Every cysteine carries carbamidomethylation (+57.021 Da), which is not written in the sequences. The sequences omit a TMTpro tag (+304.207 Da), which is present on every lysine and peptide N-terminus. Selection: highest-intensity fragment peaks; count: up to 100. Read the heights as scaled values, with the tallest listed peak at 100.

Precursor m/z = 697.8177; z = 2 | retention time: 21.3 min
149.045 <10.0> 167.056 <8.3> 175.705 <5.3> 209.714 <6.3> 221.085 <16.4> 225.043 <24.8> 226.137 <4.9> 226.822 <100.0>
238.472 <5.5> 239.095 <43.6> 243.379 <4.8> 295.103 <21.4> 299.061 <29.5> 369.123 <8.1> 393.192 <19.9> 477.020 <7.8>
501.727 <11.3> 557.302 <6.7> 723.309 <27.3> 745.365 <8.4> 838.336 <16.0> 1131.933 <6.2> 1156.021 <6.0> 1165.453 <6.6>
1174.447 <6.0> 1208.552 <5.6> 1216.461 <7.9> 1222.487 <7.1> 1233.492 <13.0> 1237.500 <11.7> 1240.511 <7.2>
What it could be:
* HDDGTGDMSR [90%]
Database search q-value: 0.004 | Stretches of unproven order: H1-D2, G4-D7, M8-R10
What each peak is: 393.192: y3, 501.727: b7++, 557.302: b2, 723.309: y7, 838.336: y8

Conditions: The proteins had been digested by trypsin. Mass spectrometer used: Orbitrap Fusion Lumos.